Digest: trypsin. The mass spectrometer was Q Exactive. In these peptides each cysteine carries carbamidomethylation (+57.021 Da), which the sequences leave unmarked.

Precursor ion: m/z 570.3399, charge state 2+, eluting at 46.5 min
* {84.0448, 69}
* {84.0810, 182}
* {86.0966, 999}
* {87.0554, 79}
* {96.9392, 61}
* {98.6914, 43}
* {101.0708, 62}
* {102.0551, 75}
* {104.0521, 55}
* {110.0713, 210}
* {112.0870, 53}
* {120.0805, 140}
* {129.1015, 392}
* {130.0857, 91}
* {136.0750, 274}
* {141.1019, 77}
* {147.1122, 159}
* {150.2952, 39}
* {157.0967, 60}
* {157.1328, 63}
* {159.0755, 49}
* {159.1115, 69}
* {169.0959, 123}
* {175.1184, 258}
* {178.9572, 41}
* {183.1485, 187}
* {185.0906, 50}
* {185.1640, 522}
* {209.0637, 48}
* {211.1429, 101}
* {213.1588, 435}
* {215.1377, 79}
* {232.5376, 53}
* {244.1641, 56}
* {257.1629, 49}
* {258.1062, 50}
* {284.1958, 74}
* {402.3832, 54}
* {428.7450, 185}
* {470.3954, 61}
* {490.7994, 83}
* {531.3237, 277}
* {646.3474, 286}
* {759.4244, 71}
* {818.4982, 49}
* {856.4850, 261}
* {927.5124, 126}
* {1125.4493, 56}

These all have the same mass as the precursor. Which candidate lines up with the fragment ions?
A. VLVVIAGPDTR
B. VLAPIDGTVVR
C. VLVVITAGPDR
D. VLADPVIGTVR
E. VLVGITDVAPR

Answer: B
Count of matched b and y ions: 3 for A, 9 for B, 3 for C, 6 for D and 3 for E.

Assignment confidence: secure, 99%
Marked peaks:
imm. L/I 86.0966
imm. R-NH3 112.0870
int. AP-CO 141.1019
int. GT 159.0755
int. AP 169.0959
y1 175.1184
int. PI-CO 183.1485
a2 185.1640
int. PI 211.1429
b2 213.1588
y2-NH3 257.1629
b3 284.1958
y8^2+ 428.7450
y5 531.3237
y6 646.3474
y7 759.4244
y8 856.4850
y9 927.5124